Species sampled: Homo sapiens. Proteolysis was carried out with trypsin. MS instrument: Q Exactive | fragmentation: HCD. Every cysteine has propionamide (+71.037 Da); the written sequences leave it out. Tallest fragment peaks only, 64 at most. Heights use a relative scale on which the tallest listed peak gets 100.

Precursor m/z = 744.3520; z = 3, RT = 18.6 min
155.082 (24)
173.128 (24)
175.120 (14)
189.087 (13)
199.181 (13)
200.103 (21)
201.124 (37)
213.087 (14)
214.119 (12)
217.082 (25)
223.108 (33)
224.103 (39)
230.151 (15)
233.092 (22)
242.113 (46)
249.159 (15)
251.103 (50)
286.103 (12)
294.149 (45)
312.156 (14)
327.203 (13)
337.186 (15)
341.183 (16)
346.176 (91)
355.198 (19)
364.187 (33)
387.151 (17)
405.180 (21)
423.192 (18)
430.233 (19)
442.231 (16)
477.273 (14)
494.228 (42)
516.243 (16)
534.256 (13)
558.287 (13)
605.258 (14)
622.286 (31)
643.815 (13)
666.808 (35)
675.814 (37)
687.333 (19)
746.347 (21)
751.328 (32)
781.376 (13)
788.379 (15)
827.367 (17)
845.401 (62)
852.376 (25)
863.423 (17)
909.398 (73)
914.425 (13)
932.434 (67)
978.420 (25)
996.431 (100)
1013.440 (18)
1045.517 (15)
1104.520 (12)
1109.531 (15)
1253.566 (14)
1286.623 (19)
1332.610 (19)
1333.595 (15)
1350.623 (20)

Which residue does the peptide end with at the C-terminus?
Lysine (K).

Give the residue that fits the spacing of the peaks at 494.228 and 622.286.
Here the gap is 128.058, a match for glutamine (Q) with its residue mass of 128.059.

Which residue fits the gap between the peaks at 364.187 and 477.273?
The residue matching the gap of 113.086 is leucine or isoleucine (L/I), residue mass 113.084.

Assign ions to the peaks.
mz,ion
155.082,internal PG
173.128,internal SI-CO
189.087,internal ST
200.103,internal QA
201.124,internal SI
217.082,internal SE
223.108,a2
224.103,internal PGS-H2O
230.151,y2-CH4SO
233.092,b2-H2O
242.113,internal PGS
251.103,b2
294.149,y2
346.176,b3-H2O
355.198,internal PGSL
364.187,b3
405.180,y3-H2O
423.192,y3
430.233,y4-CH4SO
442.231,internal PGSLS
477.273,b4
494.228,y4
558.287,y5-CH4SO
605.258,y5-NH3
622.286,y5
643.815,y13-CH4SO++
666.808,y13-H2O++
675.814,y13++
687.333,y6-CH4SO
751.328,y6
788.379,y7-CH4SO
845.401,y8-CH4SO
852.376,y7
863.423,b8-H2O
909.398,y8
932.434,y9-CH4SO
978.420,y9-H2O
996.431,y9
1045.517,y10-CH4SO
1104.520,b11-H2O
1253.566,y12
1286.623,y13-CH4SO
1332.610,y13-H2O
1333.595,y13-NH3
1350.623,y13

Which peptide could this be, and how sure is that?
YSILSESTPGSLSGTEQAEM[Oxidation]K
P(correct): 99%